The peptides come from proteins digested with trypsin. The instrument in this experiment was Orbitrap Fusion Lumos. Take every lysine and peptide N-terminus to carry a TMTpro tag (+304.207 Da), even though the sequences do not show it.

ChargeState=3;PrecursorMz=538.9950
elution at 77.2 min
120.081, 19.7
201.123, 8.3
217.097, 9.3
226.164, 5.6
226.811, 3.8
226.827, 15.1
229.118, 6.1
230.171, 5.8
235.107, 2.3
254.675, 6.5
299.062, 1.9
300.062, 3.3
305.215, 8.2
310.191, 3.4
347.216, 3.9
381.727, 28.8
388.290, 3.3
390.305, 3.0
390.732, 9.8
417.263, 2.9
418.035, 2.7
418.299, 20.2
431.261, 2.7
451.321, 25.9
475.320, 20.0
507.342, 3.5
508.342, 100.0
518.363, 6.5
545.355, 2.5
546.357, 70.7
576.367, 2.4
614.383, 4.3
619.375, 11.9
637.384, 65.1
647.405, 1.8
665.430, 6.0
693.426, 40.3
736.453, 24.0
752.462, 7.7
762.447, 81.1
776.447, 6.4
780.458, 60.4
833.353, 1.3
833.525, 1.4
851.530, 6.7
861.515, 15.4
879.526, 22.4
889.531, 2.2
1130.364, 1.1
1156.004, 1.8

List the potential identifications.
LGAFSVVEGK (99%)

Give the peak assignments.
immonium F 120.081, internal VE-CO 201.123, internal FS-H2O 217.097, y1++ 226.164, internal VE 229.118, internal FS 235.107, y2++ 254.675, cleaved tag 305.215, y3-H2O++ 310.191, a1 390.305, b1 418.299, y1 451.321, b2 475.320, y2 508.342, a3 518.363, b3 546.357, y3-H2O 619.375, y3 637.384, a4 665.430, b4 693.426, y4 736.453, a5 752.462, b5-H2O 762.447, b5 780.458, a6 851.530, b6-H2O 861.515, b6 879.526

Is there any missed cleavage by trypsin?
None present.

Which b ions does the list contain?
b1, b2, b3, b4, b5 and b6.